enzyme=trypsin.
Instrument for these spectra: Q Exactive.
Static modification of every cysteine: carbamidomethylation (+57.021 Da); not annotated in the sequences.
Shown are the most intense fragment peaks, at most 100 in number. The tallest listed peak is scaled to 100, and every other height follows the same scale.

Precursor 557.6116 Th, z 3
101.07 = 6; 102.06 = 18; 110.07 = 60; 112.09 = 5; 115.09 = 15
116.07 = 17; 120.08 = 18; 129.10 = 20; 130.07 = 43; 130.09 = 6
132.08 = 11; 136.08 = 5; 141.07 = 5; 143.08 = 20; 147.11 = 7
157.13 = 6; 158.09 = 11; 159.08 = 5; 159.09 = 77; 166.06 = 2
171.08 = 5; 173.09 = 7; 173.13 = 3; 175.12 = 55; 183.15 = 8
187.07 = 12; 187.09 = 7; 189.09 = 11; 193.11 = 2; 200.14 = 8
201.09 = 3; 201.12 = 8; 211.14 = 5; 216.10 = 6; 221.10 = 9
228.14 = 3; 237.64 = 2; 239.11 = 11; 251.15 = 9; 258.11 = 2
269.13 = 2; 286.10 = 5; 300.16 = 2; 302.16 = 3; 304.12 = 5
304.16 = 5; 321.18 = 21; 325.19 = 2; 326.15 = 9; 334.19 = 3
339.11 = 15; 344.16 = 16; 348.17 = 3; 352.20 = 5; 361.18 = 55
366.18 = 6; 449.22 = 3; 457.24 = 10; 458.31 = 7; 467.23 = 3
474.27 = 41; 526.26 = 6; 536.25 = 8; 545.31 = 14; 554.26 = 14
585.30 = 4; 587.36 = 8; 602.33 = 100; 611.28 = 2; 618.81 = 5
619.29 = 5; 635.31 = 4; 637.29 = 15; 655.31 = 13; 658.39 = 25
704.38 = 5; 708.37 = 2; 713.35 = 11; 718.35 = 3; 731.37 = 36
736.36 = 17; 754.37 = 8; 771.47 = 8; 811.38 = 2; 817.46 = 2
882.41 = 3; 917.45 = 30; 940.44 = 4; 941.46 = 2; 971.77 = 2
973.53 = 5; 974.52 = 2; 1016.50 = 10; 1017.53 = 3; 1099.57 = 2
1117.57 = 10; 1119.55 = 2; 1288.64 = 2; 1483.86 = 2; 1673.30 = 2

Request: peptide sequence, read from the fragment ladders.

The precursor ion (m/z 557.6116, charge 3+) has a neutral mass of 1669.813 Da.

y ladder, starting at 19.018 for water plus a proton, read from the C-terminus:
y1 175.12: +156.10 = R
y2 304.16: +129.04 = E
y3 361.18: +57.02 = G
y4 474.27: +113.09 = L/I
y5 545.31: +71.04 = A
y6 602.33: +57.02 = G
y7 731.37: +129.04 = E
y8 917.45: +186.08 = W
y10 1117.57: +200.12 = a gap, perhaps L/I + S, or T + V
From the end of the y ladder to the whole peptide (MH+): 553.25 = a gap of unknown composition

Take a proton (1.007) as the start and read the b series from the N-terminus:
b2 189.09: +188.08 = a gap, perhaps S + T
b3 304.12: +115.03 = D
b5 554.26: +250.14 = a gap, perhaps H + L/I
b6 655.31: +101.05 = T
b7 754.37: +99.06 = V

Together the steps give <gap 188.08>D<gap 250.14>TVWEGALGER, with each open stretch written as its mass. L = Leu or Ile.

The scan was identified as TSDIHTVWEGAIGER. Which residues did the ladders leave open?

TS accounts for the 188.08 gap (calc. 188.080).
IH accounts for the 250.14 gap (calc. 250.143).
Whole peptide: calculated 1669.806 Da, measured 1669.813.

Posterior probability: 99%
Fragment ions:
mz,ion
102.06,imm(E)
110.07,imm(H)
112.09,imm(R-NH3)
158.09,y1-NH3
159.08,int. EG-CO
159.09,imm(W)
171.08,b2-H2O
173.13,int. TV-CO
175.12,y1
187.07,int. EG
189.09,b2
201.12,int. TV
221.10,int. HT-H2O
237.64,y4 2+
239.11,int. HT
251.15,int. IH
258.11,int. EGA
286.10,b3-H2O
304.12,b3
304.16,y2
334.19,int. IHT-H2O
344.16,y3-NH3
352.20,int. IHT
361.18,y3
366.18,int. DIH
457.24,y4-NH3
467.23,int. DIHT
474.27,y4
526.26,a5
536.25,b5-H2O
545.31,y5
554.26,b5
585.30,y6-NH3
602.33,y6
618.81,y11-H2O 2+
637.29,b6-H2O
655.31,b6
713.35,y7-H2O
731.37,y7
736.36,b7-H2O
754.37,b7
917.45,y8
1099.57,y10-H2O
1117.57,y10